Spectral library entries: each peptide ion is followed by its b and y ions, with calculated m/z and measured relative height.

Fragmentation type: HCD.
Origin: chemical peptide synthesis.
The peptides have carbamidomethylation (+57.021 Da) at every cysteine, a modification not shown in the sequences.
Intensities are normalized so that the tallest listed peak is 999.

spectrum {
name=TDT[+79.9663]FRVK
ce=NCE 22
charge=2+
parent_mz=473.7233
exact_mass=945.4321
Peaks
(147.113 410) "y1+",
(217.082 999) "b2+",
(246.181 230) "y2+",
(365.686 829) "y5++",
(398.096 509) "b3+",
(402.282 360) "y3+",
(423.199 509) "y6++",
(549.351 899) "y4+",
(701.265 270) "b5+",
(730.365 559) "y5+",
(800.334 380) "b6+",
(845.392 180) "y6+"
}

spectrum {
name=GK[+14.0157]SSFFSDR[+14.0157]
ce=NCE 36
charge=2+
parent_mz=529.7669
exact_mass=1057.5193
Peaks
(189.135 500) "y1+",
(200.139 280) "b2+",
(287.171 110) "b3+",
(304.162 20) "y2+",
(374.203 40) "b4+",
(391.194 80) "y3+",
(501.256 130) "y8++",
(521.272 80) "b5+",
(538.262 210) "y4+",
(668.340 40) "b6+",
(685.330 200) "y5+",
(772.362 380) "y6+",
(859.394 999) "y7+",
(870.399 90) "b8+"
}

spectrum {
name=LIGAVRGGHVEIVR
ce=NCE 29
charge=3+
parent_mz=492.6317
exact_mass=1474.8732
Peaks
(175.119 20) "y1+",
(227.175 40) "b2+",
(387.271 10) "y3+",
(431.256 20) "b9++",
(516.314 30) "y4+",
(561.331 20) "y10++",
(596.849 20) "y11++",
(615.382 20) "y5+",
(625.360 999) "y12++",
(681.902 180) "y13++"
}